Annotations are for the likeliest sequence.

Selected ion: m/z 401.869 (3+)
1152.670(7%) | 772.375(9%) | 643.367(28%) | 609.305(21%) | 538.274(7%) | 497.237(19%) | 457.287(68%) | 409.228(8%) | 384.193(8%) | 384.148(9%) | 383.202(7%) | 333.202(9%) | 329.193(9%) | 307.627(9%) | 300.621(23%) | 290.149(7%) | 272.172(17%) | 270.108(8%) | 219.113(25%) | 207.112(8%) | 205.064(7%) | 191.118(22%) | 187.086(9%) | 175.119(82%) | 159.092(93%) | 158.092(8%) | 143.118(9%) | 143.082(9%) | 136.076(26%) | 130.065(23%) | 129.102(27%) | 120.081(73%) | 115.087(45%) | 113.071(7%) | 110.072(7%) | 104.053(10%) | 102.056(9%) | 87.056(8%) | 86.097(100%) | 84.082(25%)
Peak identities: y(1)+ at 175.119, y(2)+ at 272.172, y(3)+ at 409.228, y(4)+ at 538.274, y(5)+ at 609.305, y(6)+ at 772.375, b(2)+ at 143.082, b(3)+ at 290.149, y(1)-NH3+ at 158.092, a(2)+ at 115.087, Imm-E at 102.056, Imm-H at 110.072, Imm-F at 120.081, Imm-Y at 136.076
Top hit: AAFAAYAEHPR
Match confidence: high, 99%
Theoretical neutral mass: 1202.5833 Da; Explained intensity: 36%; Bonds covered: 8 of 10; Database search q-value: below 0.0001; Protein match: Glycerophosphotransferase-related protein (CCNA_01225, A0A0H3C7F6); Precursor neutral mass: 1202.585 Da

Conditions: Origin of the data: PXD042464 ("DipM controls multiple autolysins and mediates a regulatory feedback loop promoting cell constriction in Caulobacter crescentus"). Biological source: Caulobacter vibrioides. Experimental condition: strain: NA1000 derivative; material: cells; extract: anti-FLAG co-immunoprecipitation after formaldehyde crosslinking. Proteolytic enzyme: trypsin. Instrument and fragmentation method: Q Exactive Plus, HCD.